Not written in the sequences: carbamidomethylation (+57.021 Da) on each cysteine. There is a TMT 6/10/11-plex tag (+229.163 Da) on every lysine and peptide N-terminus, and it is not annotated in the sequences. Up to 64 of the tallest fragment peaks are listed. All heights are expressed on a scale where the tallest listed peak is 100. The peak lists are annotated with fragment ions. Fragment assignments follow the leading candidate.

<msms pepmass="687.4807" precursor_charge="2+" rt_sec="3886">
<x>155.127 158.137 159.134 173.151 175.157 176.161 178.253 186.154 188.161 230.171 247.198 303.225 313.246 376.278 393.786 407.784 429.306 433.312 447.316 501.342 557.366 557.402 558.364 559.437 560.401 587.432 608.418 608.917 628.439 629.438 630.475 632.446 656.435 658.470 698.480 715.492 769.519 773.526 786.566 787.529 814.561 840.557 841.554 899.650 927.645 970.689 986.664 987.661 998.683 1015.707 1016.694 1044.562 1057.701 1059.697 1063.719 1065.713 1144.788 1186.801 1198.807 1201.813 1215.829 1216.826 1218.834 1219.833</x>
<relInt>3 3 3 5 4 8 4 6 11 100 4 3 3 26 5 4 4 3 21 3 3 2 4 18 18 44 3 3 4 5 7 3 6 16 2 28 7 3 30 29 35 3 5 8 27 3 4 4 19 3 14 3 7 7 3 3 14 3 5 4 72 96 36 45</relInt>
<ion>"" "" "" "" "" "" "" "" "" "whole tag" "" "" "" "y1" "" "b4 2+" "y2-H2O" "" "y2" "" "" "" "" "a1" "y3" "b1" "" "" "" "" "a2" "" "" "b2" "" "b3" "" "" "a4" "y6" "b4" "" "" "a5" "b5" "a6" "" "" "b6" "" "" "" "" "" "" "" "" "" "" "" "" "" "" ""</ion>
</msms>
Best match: KAGVLAK (secure, 99%)
Modifications: only the fixed ones
Elemental formula: C55[13C]12H119N12[15N]3O14
Calculated monoisotopic mass: 1372.9375 Da
Share of listed intensity explained: 49%
Bond coverage: 6 of 6
From protein: Small ribosomal subunit protein bS16 (rpsP, B8FRL6)
Position in protein: 76-82
Observed mass: 1372.947 Da

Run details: The biological source of the sample is Desulfitobacterium hafniense DCB-2. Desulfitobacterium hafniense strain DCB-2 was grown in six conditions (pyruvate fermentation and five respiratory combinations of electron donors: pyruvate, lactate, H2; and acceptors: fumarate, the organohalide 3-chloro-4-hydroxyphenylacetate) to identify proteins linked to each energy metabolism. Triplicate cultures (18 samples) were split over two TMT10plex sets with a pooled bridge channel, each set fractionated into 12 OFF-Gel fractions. Sample conditions: strain: DCB-2; material: cells; extract: OFF-Gel peptide fraction; fraction: 12. Proteins were digested with trypsin. MS/MS on Orbitrap Fusion Lumos, fragmentation by HCD.